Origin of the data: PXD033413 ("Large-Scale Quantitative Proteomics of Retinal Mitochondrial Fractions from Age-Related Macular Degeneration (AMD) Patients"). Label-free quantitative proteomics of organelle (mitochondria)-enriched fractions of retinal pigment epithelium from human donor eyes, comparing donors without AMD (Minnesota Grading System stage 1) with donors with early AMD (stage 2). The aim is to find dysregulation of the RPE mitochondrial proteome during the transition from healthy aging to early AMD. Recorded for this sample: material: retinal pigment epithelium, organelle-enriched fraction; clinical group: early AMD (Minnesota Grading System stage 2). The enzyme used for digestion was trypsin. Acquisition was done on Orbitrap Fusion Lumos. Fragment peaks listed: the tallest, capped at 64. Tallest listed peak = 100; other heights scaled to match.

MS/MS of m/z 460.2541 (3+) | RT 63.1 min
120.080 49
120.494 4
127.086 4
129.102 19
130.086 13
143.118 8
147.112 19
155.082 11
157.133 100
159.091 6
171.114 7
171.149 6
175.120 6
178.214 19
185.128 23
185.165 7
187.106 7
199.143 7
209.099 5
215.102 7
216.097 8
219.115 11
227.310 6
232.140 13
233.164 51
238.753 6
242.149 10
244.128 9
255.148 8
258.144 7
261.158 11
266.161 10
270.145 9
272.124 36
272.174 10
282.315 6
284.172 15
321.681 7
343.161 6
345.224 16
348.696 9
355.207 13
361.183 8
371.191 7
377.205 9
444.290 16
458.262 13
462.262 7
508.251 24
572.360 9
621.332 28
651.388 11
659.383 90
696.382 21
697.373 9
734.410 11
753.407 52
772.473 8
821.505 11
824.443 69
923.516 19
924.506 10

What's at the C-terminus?
Lysine, symbol K.

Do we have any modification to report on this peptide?
No, none.

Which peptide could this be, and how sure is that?
AIGDVVAGPMLAHK
Chance of being right: 99%

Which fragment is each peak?
| m/z | ion |
|---|---|
| 147.112 | y1 |
| 284.172 | y2 |
| 355.207 | y3 |
| 696.382 | y6 |
| 348.696 | y6++ |
| 753.407 | y7 |
| 377.205 | y7++ |
| 824.443 | y8 |
| 923.516 | y9 |
| 462.262 | y9++ |
| 185.128 | b2 |
| 242.149 | b3 |
| 129.102 | y1-H2O |
| 130.086 | y1-NH3 |
| 266.161 | y2-H2O |
| 157.133 | a2 |
| 272.124 | int. GDV |
| 371.191 | int. GDVV |